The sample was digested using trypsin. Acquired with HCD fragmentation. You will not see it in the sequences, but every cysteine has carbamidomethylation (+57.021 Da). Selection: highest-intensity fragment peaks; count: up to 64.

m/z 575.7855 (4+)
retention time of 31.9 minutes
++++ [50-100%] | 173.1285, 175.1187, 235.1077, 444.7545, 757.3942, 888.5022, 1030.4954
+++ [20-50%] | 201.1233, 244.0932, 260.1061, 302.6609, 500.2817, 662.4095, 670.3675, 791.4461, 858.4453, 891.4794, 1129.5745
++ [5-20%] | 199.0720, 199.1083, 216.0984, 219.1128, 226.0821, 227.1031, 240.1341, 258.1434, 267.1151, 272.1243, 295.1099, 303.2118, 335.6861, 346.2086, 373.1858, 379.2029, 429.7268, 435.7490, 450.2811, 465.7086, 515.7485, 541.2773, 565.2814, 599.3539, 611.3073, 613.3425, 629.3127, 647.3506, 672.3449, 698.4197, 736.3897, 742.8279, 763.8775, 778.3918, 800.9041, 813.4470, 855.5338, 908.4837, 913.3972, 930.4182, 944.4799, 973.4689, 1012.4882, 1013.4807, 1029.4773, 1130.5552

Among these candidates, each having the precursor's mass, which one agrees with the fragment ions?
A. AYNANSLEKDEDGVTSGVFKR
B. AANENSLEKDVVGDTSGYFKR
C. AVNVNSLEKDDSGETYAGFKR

It is B, AANENSLEKDVVGDTSGYFKR.

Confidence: 99%
Matched peaks:
175.1187  y1
272.1243  VGD internal
303.2118  y2
335.6861  y5++
379.2029  y6++
429.7268  y7++
450.2811  y3
515.7485  y9++
565.2814  y10++
613.3425  y4
670.3675  y5
672.3449  y12++
736.3897  y13++
757.3942  y6
800.9041  y14++
858.4453  y7
973.4689  y8
1012.4882  y9-H2O
1013.4807  y9-NH3
1030.4954  y9
1129.5745  y10
Probably co-isolated: MQLMMGIAQK, charge 2, m/z 575.79; its peaks: b2 260.1061, y3 346.2086, y6 647.3506, y7 778.3918, y8 891.4794